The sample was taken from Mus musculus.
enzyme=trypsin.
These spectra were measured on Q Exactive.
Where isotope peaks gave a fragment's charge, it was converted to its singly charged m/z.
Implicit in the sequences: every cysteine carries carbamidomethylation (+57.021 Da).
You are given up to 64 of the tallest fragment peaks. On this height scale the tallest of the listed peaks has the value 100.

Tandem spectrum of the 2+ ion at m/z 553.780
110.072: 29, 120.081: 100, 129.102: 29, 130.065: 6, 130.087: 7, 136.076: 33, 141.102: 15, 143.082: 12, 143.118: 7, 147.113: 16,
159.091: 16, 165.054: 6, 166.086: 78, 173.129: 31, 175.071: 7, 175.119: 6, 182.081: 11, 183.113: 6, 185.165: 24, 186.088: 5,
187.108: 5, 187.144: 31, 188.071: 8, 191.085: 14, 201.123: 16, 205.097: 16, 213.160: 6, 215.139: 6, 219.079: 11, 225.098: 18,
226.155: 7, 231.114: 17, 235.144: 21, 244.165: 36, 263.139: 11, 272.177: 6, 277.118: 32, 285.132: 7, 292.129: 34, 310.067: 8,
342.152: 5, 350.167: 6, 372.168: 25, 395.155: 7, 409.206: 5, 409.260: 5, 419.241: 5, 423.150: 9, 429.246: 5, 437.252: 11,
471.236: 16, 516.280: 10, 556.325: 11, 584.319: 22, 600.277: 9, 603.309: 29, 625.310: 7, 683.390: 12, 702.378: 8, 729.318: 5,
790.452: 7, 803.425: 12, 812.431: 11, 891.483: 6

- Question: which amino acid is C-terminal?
  Phenylalanine, written F.

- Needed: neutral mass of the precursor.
  The calculation (m/z − 1.00728) × 2 returns 1105.545 Da.

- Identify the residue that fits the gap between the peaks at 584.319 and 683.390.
  The two peaks differ by 99.071; this matches valine (V), residue mass 99.068.

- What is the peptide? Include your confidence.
  LVSHFVEEF
Assignment confidence: confident, 99%
Competing matches: n/a

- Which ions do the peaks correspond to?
  166.09 y(1); 213.16 b(2); 437.25 b(4); 584.32 b(5); 683.39 b(6); 812.43 b(7); 471.24 b(8)^2; 277.12 y(2)-H2O; 419.24 b(4)-H2O; 185.17 a(2); 409.26 a(4); 556.33 a(5); 372.17 int. SHF; 110.07 H immonium; 120.08 F immonium

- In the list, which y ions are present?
  y1.